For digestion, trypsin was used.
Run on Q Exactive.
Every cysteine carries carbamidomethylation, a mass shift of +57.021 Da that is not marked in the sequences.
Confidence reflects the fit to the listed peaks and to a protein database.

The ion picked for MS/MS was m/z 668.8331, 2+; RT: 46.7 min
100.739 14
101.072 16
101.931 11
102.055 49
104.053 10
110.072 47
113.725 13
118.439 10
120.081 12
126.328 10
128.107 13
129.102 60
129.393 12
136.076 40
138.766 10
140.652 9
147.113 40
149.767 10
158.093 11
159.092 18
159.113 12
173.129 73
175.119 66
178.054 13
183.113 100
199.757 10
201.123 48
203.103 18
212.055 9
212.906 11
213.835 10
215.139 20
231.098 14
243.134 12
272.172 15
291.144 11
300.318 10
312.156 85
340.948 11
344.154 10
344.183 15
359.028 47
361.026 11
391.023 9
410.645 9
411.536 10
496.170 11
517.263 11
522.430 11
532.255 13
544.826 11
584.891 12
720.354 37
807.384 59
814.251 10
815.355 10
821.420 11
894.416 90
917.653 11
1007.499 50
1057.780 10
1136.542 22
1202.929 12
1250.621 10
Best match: VTELSSSLSEER
Confidence in the match: near certain
Calculated monoisotopic mass: 1335.6518 Da
Mass error: -0.1 ppm
Neutral mass: 1335.652 Da
Residues the ladder does not order: V1-T2, S7-E11
Labelled peaks: 183.113 = b(2)-H2O, 894.416 = y(8), 312.156 = b(3)-H2O, 173.129 = a(2), 175.119 = y(1), 807.384 = y(7), 1007.499 = y(9), 102.055 = imm. E, 201.123 = b(2), 720.354 = y(6), 1136.542 = y(10), 215.139 = internal EL-CO, 203.103 = internal TE-CO, 344.183 = internal TEL, 231.098 = internal TE, 243.134 = internal EL, 158.093 = y(1)-NH3